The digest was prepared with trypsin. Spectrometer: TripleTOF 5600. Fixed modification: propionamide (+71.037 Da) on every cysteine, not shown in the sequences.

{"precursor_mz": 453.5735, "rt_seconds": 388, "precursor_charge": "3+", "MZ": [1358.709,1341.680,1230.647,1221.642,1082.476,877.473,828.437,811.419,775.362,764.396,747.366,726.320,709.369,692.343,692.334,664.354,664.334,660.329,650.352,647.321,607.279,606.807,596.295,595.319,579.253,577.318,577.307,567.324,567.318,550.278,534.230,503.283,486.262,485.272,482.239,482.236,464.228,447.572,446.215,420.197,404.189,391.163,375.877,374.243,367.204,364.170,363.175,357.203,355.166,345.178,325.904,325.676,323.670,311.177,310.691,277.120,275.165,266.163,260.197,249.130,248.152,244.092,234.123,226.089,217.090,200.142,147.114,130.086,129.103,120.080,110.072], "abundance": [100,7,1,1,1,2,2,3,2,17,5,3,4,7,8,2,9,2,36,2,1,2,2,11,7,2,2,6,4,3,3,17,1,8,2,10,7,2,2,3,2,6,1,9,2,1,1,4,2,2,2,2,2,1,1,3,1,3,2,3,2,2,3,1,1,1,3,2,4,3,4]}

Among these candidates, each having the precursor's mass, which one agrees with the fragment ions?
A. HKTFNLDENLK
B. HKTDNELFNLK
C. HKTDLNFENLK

Result: C, HKTDLNFENLK.

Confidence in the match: high, 99%
Peak assignments:
mz,ion
1358.71,precursor
650.35,y5
503.28,y4
764.40,y6
595.32,b5
482.24,b4
374.24,y3
485.27,y4-H2O
692.33,b6-NH3
464.23,b4-H2O
391.16,NFE internal
567.32,a5
747.37,y6-NH3
110.07,immonium H
709.37,b6
129.10,y1-H2O
277.12,FE internal
120.08,immonium F
266.16,b2
147.11,y1
249.13,b2-NH3
244.09,EN internal
130.09,y1-NH3
248.15,b2-H2O
447.57,precursor-H2O+++
345.18,KTD internal
367.20,b3
260.20,y2
325.68,y5++
577.31,b5-H2O
606.81,b10++
877.47,y7
1082.48,b9-NH3
486.26,y4-NH3
1221.64,y10